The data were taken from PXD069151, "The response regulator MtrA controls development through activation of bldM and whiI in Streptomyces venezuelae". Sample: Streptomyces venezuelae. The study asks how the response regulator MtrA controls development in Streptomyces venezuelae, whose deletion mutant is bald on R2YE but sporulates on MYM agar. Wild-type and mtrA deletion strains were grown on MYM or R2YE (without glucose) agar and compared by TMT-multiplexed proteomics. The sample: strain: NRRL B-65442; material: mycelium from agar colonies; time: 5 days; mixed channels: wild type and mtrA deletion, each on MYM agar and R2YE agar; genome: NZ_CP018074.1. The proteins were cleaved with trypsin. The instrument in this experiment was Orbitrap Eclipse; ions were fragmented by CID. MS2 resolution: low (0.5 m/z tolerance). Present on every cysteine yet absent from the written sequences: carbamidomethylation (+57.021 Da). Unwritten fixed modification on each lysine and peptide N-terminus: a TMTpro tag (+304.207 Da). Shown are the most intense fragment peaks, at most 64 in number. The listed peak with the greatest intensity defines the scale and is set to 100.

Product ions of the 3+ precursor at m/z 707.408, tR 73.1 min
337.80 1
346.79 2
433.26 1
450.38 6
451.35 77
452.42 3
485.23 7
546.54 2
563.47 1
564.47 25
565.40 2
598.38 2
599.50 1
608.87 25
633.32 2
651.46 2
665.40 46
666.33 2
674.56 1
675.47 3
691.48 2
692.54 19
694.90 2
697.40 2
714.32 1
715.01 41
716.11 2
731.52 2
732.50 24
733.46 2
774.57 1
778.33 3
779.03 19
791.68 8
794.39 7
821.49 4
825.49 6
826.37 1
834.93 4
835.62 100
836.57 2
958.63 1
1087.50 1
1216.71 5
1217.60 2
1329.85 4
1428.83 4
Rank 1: QAEVPEEEIVQIK
P(correct): 0.99
Other possibilities: none
Mods: only the fixed ones
Molecular formula: C82[13C]14H160N18[15N]4O30
Cleavages seen: 7 of 12
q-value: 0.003
Species: Streptomyces venezuelae
Fragment matches: y1 451.35, y2 564.47, y3 692.54, y3^2 346.79, y4 791.68, b4 732.50, b6 958.63, b8 1216.71, b8^2 608.87, b9 1329.85, b9^2 665.40, b10 1428.83, b10^2 715.01, b11^2 779.03, b12^2 835.62, y3-NH3 675.47, y1 M+1 452.42, y2 M+1 565.40, b4 M+1 733.46, b8 M+1 1217.60